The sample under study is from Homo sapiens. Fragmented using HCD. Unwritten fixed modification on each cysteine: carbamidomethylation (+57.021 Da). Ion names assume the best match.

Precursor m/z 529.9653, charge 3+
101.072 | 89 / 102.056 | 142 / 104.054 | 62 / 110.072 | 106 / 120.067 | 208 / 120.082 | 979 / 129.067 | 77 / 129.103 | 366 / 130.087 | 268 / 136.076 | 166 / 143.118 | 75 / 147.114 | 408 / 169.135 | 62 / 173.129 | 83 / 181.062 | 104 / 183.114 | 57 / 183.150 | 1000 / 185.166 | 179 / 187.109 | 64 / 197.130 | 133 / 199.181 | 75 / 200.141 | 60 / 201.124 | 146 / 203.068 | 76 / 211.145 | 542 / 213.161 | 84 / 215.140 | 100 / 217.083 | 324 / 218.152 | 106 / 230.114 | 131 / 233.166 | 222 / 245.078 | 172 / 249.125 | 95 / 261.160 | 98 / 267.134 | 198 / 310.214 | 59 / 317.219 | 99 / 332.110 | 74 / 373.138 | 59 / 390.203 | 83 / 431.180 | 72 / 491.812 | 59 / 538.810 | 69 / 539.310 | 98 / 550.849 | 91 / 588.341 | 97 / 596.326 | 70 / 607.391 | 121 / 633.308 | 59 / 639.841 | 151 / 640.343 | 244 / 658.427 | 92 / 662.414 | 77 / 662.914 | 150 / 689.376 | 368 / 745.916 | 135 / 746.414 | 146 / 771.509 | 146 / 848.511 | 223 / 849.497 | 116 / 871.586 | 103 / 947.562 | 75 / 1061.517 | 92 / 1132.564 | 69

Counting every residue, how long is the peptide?
14 amino acid residues.

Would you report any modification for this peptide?
The answer is no.

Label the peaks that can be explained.
- y_1 +K, 147.11
- y_2 +A, 218.15
- y_3 +V, 317.22
- y_7, 848.51
- y_8 +V, 947.56
- y_9^2 +E, 538.81
- y_10^2 +D, 596.33
- y_11^2 +S, 639.84
- y_12^2 +V, 689.38
- y_13^2 +L, 745.92
- b_2 +PL, 211.15
- b_3 +V, 310.21
- y_1-18, 129.10
- y_1-17, 130.09
- y_2-18, 200.14
- y_2-17, 201.12
- a_2, 183.15
- LV-28 internal, 185.17
- VS internal, 187.11
- SD internal, 203.07
- LV internal, 213.16
- DE-28 internal, 217.08
- FI-28 internal, 233.17
- DE internal, 245.08
- FI internal, 261.16
- SDE internal, 332.11
- VSDE internal, 431.18
- imm E, 102.06
- imm F, 120.08
- y_13^2 isotope, 746.41

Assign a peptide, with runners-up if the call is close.
PLVSDEVFIRDVAK, probability 99%

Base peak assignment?
Assignment for m/z 183.150: a_2, i.e. the first 2 residues (PL), charge 1+, minus CO.

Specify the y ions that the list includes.
y1, y2, y3, y7, y8, y9, y10, y11, y12 and y13.

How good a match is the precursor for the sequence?
The calculated m/z comes out at 529.9629, for an error of +4.6 ppm.